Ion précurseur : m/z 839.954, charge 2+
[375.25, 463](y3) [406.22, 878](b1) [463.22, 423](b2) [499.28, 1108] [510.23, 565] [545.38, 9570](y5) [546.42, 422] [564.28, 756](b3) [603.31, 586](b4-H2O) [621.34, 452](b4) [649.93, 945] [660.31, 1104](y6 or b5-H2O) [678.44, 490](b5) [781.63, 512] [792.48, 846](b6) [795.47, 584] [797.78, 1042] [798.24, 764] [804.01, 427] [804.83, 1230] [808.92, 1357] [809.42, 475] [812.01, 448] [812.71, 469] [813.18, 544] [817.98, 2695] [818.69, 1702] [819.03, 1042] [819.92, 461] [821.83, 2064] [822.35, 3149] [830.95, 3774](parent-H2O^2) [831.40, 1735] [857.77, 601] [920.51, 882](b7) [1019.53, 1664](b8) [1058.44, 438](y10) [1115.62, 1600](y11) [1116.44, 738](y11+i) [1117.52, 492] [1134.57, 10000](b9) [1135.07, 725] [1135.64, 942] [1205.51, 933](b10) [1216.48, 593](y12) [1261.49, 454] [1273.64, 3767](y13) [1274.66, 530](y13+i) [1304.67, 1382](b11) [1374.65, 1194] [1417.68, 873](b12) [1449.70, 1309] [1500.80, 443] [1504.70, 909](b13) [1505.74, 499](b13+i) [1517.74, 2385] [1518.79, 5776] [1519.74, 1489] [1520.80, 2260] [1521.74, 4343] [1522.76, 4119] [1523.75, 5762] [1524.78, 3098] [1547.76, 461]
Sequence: [TMTpro]-TGTGGNQVDAVLSR - very strong
Chemical formula: C63[13C]7H120N20[15N]2O25
Calculated mass: 1677.8971 Da
Explained intensity: 43%
Bonds covered: 13 of 13
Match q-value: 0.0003
Protein match: Acetoacetyl-CoA synthetase / Long-chain-fatty-acid--CoA ligase (KY5_7671, A0A291QLW5)
Position in protein: 2-15
Protein's organism: Streptomyces formicae

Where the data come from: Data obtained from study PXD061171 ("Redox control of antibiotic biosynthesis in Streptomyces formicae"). Sample from Streptomyces formicae. enzyme=trypsin. Spectra were acquired by CID fragmentation; the instrument was Orbitrap Eclipse. MS2 resolution: low (0.5 m/z tolerance).